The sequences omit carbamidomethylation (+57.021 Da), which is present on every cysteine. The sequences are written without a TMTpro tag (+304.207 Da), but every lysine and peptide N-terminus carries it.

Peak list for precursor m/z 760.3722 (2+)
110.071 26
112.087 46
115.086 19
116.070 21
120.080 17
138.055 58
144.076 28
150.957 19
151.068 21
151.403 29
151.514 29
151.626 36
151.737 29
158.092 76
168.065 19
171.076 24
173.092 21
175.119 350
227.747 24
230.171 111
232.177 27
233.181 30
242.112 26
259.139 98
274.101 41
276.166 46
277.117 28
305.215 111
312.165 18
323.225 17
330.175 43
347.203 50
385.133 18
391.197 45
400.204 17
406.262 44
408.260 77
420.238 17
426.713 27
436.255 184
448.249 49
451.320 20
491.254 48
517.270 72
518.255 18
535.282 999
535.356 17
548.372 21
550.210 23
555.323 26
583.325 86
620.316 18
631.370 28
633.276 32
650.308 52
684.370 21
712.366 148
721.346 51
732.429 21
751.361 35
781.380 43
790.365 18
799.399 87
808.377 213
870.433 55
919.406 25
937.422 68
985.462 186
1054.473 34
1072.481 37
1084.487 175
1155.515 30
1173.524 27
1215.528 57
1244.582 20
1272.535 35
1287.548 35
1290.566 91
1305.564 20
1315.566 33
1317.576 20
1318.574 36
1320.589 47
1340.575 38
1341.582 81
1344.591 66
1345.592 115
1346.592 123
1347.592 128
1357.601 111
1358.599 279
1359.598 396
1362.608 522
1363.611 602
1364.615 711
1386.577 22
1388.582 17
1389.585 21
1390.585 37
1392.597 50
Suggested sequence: MFESADSTATR, firm, 99%
Formula: C57[13C]7H103N15[15N]2O23S | Precursor error: -0.7 ppm | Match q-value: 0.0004 | Protein: Coiled-coil domain-containing protein 32 (CCDC32, Q9BV29) | Precursor neutral mass: 1518.730 Da
Peak labels:
112.09: immonium R-NH3
120.08: immonium F
158.09: y1-NH3
173.09: int. TA
175.12: y1
259.14: y2-NH3
274.10: int. SAD
276.17: y2
277.12: int. FE
305.22: cleaved tag
330.18: y3-NH3
347.20: y3
408.26: a1
436.26: b1
448.25: y4
517.27: y5-H2O
518.26: y5-NH3
535.28: y5
555.32: a2
583.33: b2
633.28: y6-NH3
650.31: y6
684.37: a3
712.37: b3
721.35: y7
751.36: parent-H2O²⁺
781.38: b4-H2O
790.37: y8-H2O
799.40: b4
808.38: y8
870.43: b5
919.41: y9-H2O
937.42: y9
985.46: b6
1054.47: b7-H2O
1072.48: b7
1084.49: y10
1244.58: b9

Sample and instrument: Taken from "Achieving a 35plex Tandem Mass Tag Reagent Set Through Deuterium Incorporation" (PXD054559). Sample source (organism): Homo sapiens. Conditions of this sample: material: cells. Digestion enzyme: trypsin. The data were collected using HCD fragmentation.